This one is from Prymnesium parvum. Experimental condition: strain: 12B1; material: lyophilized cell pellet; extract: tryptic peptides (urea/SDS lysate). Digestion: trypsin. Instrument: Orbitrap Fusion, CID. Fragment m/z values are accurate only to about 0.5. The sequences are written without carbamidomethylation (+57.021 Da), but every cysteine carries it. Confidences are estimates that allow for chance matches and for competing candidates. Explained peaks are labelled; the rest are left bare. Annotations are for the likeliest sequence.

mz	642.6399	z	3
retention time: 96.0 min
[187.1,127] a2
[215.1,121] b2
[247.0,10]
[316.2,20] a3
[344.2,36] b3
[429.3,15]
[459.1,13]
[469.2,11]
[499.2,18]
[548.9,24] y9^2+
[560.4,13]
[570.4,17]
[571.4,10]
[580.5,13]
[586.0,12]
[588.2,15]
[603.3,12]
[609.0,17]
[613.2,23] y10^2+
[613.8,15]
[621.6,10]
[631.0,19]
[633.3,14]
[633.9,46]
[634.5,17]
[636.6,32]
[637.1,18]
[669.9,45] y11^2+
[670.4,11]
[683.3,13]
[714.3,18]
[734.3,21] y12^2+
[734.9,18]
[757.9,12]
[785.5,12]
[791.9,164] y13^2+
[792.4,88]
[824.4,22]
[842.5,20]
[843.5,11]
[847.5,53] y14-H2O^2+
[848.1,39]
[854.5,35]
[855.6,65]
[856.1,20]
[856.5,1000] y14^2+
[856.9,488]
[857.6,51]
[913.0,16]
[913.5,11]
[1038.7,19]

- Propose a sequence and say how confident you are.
  TLEDELEVVEGM[+15.9949]KFDR, probability 0.99

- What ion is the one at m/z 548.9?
  The peak at m/z 548.9 is the ion y9^2+, which here means the last 9 residues (VVEGMKFDR), charge 2+.

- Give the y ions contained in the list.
  y9, y10, y11, y12, y13 and y14.